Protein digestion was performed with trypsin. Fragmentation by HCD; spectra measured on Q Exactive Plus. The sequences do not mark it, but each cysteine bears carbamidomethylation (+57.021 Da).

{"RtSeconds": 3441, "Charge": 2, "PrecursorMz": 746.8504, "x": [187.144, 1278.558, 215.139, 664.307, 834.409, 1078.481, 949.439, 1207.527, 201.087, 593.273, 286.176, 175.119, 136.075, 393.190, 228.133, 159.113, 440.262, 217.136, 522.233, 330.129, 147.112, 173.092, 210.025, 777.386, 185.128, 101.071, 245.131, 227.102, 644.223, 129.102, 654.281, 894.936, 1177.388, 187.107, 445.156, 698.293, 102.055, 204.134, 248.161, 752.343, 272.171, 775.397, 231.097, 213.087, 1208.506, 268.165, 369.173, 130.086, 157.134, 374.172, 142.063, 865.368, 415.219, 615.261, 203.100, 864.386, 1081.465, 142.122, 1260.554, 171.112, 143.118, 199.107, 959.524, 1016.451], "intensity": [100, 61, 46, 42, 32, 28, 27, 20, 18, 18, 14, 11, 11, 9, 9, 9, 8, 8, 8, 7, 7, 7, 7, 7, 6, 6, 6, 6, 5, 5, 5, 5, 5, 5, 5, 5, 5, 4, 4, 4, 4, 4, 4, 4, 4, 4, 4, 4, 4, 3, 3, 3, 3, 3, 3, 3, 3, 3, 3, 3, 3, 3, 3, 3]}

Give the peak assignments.
102.06  imm. E
143.12  internal-GI-CO
157.13  internal-IA-CO
171.11  internal-GI
173.09  internal-AE-CO
175.12  y1
185.13  internal-IA
187.14  a2
201.09  internal-AE
215.14  b2
268.17  b3-H2O
286.18  b3
330.13  internal-AEE
393.19  y3
415.22  b4
445.16  internal-AEED
522.23  y4
593.27  y5
664.31  y6
698.29  b7-H2O
777.39  y7
834.41  y8
949.44  y9
1078.48  y10
1207.53  y11
1260.55  y12-H2O
1278.56  y12

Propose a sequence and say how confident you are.
TIAEEDGIAAESMR (0.99)